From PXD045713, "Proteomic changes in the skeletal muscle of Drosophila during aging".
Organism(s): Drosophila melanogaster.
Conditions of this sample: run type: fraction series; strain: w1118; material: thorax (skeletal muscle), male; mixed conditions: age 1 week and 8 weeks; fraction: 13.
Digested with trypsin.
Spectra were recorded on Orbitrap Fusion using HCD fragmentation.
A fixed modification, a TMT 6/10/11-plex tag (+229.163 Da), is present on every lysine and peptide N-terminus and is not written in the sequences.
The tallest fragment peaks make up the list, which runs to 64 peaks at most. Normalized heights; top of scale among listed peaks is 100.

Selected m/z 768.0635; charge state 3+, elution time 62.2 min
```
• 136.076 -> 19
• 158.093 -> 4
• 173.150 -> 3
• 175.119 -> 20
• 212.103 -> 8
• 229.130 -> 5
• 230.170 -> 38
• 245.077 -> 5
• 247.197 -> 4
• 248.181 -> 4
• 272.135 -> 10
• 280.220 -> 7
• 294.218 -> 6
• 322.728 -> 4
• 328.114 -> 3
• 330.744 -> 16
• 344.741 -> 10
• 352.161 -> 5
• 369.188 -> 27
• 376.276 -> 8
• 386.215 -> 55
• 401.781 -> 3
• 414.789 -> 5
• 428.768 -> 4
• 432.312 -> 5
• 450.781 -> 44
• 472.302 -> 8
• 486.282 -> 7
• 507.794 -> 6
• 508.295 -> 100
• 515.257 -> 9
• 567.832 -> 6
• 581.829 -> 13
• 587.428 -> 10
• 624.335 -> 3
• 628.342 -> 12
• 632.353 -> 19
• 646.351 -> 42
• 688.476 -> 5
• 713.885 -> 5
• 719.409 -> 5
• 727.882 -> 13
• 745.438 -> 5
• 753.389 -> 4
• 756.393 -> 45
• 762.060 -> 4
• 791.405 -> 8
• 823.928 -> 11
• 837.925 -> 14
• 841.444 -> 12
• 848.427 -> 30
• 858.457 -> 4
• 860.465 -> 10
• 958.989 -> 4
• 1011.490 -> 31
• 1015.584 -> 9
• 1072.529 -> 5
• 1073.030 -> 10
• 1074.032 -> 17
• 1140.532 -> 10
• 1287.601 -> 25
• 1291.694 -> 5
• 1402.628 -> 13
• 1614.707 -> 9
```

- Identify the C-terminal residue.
  R (arginine).

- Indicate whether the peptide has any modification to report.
  No, there is none to report.

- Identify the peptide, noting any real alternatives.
  KTPDDFEYGYLEPNR (secure, 99%)

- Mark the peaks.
  imm(Y) 136.076; y1-NH3 158.093; y1 175.119; int. PN 212.103; intact tag 230.170; y2-NH3 272.135; b1^2 294.218; int. PDD 328.114; b2^2 344.741; y3-NH3 369.188; y3 386.215; b4^2 450.781; b5^2 508.295; y4 515.257; b6^2 581.829; b1 587.428; y5 628.342; b7^2 646.351; b2 688.476; b8^2 727.882; b9^2 756.393; parent-H2O^3 762.060; y6 791.405; b10^2 837.925; y7 848.427; b12^2 958.989; y8 1011.490; b5 1015.584; y9 1140.532; y10 1287.601; b7 1291.694; y11 1402.628; y13 1614.707

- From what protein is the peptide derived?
  NADH dehydrogenase [ubiquinone] 1 alpha subcomplex assembly factor 4 (NdufAF4, Q9VH39), residues 106 to 120.

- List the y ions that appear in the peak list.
  y1, y3, y4, y5, y6, y7, y8, y9, y10, y11 and y13.

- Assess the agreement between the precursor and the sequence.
  Theory gives m/z 768.0634; the error is then +0.2 ppm.

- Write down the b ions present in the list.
  b1, b2, b4, b5, b6, b7, b8, b9, b10 and b12.